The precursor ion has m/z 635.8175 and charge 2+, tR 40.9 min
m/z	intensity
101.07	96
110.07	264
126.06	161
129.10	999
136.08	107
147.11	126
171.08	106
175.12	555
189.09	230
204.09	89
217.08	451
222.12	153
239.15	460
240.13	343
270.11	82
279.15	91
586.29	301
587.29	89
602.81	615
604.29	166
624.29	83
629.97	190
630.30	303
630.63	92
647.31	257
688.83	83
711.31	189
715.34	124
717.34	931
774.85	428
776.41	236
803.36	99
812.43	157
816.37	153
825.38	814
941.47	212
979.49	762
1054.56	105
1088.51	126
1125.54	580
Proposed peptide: SEIEDQTHLAK (confidence 0.80)
Neutral mass: 1269.620 Da
Interpreted peaks:
101.07	96	Imm-Q
110.07	264	Imm-H
126.06	161	n/a
129.10	999	y1-H2O
136.08	107	n/a
147.11	126	y1
171.08	106	n/a
175.12	555	n/a
189.09	230	a2
204.09	89	n/a
217.08	451	b2
222.12	153	n/a
239.15	460	n/a
240.13	343	n/a
270.11	82	n/a
279.15	91	n/a
586.29	301	n/a
587.29	89	n/a
602.81	615	n/a
604.29	166	n/a
624.29	83	n/a
629.97	190	n/a
630.30	303	n/a
630.63	92	n/a
647.31	257	n/a
688.83	83	n/a
711.31	189	n/a
715.34	124	n/a
717.34	931	n/a
774.85	428	n/a
776.41	236	n/a
803.36	99	n/a
812.43	157	y7
816.37	153	n/a
825.38	814	n/a
941.47	212	y8
979.49	762	n/a
1054.56	105	y9
1088.51	126	n/a
1125.54	580	n/a

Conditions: Sample species: Dreissena rostriformis bugensis. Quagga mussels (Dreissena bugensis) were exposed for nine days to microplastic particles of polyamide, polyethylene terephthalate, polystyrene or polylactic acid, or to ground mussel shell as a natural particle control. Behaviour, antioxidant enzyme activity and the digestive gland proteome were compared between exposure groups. Sample details: material: digestive gland. The proteins had been digested by trypsin. Note that the instrument was Q Exactive HF-X.